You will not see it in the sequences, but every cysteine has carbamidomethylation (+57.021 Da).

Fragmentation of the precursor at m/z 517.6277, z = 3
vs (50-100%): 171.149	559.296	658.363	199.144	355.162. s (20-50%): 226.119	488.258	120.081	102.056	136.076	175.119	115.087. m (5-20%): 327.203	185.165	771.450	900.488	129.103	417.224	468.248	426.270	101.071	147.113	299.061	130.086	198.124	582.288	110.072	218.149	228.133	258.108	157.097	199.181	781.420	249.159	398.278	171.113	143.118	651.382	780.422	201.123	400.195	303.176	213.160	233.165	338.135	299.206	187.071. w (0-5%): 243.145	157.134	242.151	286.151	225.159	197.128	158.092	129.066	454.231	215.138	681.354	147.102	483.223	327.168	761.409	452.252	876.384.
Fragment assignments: 175.119 y1+ +R, 303.176 y2+ +Q, 417.224 y3+ +N, 488.258 y4+ +A, 559.296 y5+ +A, 658.363 y6+ +V, 771.450 y7+ +I, 900.488 y8+ +E, 199.144 b2+ +VV, 426.270 b5+ +VGA, 651.382 b7+ +PQ, 780.422 b8+ +E, 158.092 y1-NH3+, 286.151 y2-NH3+, 400.195 y3-NH3+, 171.149 a2+, 398.278 a5+, 129.066 GA internal, 129.103 VG-CO internal, 143.118 VA-CO internal, 157.097 VG internal, 171.113 VA internal, 185.165 IV-CO internal, 198.124 PQ-CO internal, 213.160 IV internal, 226.119 PQ internal, 228.133 VGA internal, 242.151 VAA internal, 258.108 QE internal, 327.203 VVGA internal, 355.162 PQE internal, 468.248 PQEI internal, 101.071 immonium Q, 102.056 immonium E
Rank 1: VVVGAPQEIVAANQR
Assignment confidence: 99%
Modified residues: none | Molecular formula: C67H115N21O21 | Monoisotopic mass: 1549.8576 Da | Precursor mass error: +2.3 ppm | Share of listed intensity explained: 76% | Backbone bonds with an ion: 10 of 14 | Observed mass: 1549.861 Da | Stretches of unproven order: V3-A5, P6-Q7

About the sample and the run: The protease here was trypsin. Instrument and fragmentation method: Q Exactive Plus, HCD.